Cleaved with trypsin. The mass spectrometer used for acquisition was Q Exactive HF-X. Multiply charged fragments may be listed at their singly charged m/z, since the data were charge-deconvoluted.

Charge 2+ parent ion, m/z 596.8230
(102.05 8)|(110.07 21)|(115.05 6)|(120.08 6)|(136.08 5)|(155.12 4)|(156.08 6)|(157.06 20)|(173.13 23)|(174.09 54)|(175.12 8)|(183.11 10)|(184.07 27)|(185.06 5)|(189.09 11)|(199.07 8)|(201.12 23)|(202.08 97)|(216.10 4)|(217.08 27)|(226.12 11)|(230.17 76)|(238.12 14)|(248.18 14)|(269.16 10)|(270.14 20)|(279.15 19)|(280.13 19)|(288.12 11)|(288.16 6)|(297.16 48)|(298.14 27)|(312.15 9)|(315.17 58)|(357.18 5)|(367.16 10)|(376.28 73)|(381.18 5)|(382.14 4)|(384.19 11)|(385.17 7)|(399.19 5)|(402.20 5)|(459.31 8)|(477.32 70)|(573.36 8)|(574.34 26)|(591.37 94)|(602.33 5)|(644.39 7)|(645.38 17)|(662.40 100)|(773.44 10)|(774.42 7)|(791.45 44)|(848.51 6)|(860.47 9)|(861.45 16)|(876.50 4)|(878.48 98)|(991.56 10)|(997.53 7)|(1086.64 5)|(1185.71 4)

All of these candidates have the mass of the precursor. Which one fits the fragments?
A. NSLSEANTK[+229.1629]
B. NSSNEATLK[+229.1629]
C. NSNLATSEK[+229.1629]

Option: A; peptide: NSLSEANTK[+229.1629].

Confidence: 99%
Assigned peaks: 102.05 immonium E, 173.13 int SL-28, 174.09 a2, 183.11 int SL-18, 184.07 b2-18, 185.06 b2-17, 189.09 int SE-28, 199.07 int SE-18, 201.12 int SL, 202.08 b2, 216.10 int NT, 217.08 int SE, 230.17 whole tag, 270.14 int SLS-18, 288.12 int SEA, 288.16 int SLS, 297.16 b3-18, 298.14 b3-17, 315.17 b3, 376.28 y1, 384.19 b4-18, 385.17 b4-17, 402.20 b4, 459.31 y2-18, 477.32 y2, 573.36 y3-18, 574.34 y3-17, 591.37 y3, 644.39 y4-18, 645.38 y4-17, 662.40 y4, 773.44 y5-18, 774.42 y5-17, 791.45 y5, 860.47 y6-18, 861.45 y6-17, 878.48 y6, 991.56 y7